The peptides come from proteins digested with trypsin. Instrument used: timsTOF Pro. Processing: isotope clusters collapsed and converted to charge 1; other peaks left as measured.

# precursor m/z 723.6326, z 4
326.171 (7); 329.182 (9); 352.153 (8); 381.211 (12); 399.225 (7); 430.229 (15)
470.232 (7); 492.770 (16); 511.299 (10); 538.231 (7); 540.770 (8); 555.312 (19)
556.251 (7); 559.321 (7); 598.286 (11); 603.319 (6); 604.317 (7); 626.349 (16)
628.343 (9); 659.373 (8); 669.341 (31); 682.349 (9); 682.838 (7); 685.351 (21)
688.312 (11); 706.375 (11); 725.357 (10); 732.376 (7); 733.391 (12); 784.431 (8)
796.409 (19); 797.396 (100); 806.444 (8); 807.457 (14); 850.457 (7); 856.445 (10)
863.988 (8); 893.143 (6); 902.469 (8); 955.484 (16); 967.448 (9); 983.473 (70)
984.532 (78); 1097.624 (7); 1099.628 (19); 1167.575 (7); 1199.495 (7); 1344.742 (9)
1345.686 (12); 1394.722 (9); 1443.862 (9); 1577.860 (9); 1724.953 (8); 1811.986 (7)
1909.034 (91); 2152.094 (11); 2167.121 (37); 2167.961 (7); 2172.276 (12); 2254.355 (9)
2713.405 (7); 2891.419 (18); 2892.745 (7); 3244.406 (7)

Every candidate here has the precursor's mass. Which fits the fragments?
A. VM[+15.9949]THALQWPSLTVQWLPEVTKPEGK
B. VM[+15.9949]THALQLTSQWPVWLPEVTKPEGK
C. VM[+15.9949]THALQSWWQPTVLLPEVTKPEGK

A, peptide VM[+15.9949]THALQWPSLTVQWLPEVTKPEGK.

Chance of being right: 95%
Peak labels: b_6-H2O²⁺ (326.171), internal-TVQ (329.182), internal-PSLT (399.225), y_4 (430.229), y_9²⁺ (492.770), b_9²⁺ (540.770), internal-PEVTK (555.312), b_5 (556.251), internal-PSLTVQ (626.349), y_6 (659.373), b_6 (669.341), b_12-H2O²⁺ (682.349), b_12-NH3²⁺ (682.838), y_12²⁺ (706.375), b_13-NH3²⁺ (732.376), b_14-NH3²⁺ (796.409), b_7 (797.396), y_14²⁺ (806.444), a_8 (955.484), b_8 (983.473), y_9 (984.532), y_10 (1097.624), b_10 (1167.575), y_12-NH3 (1394.722), y_15 (1724.953), y_16 (1811.986), y_17 (1909.034)